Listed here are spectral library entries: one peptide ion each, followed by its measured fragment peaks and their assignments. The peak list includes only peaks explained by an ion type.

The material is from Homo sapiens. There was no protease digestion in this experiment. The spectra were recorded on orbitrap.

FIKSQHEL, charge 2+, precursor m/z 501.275
    84.0452 21 imm E-H2O
    84.0816 25 imm K-NH3
    86.0973 62 imm L/I
    101.0714 2 imm Q
    102.0556 11 imm E
    110.0718 26 imm H
    120.0813 73 imm F
    132.1024 4 y1
    233.1655 98 a2
    239.1146 1 HE-CO internal
    242.1870 2 IK internal
    243.1344 19 y2-H2O
    249.0981 6 HE-H2O internal
    261.1613 12 b2
    266.1253 2 QH internal
    267.1090 11 HE internal
    335.1447 3 SQH-H2O internal
    344.1932 2 KSQ internal
    353.1570 8 SQH internal
    362.6880 2 b6-NH3(2+)
    398.2040 24 y3
    476.2897 2 b4
    481.2542 15 KSQH internal
    508.2505 2 y4-H2O
    509.2354 5 y4-NH3
    526.2635 2 y4
    595.2808 5 y5-H2O
    604.3453 3 b5
    613.2930 28 y5
    713.4113 17 a6
    723.3811 14 b6-H2O
    724.3743 5 b6-NH3
    741.3915 100 b6
    842.4552 8 a7
    854.4705 14 y7
    870.4459 14 b7
Certainty: high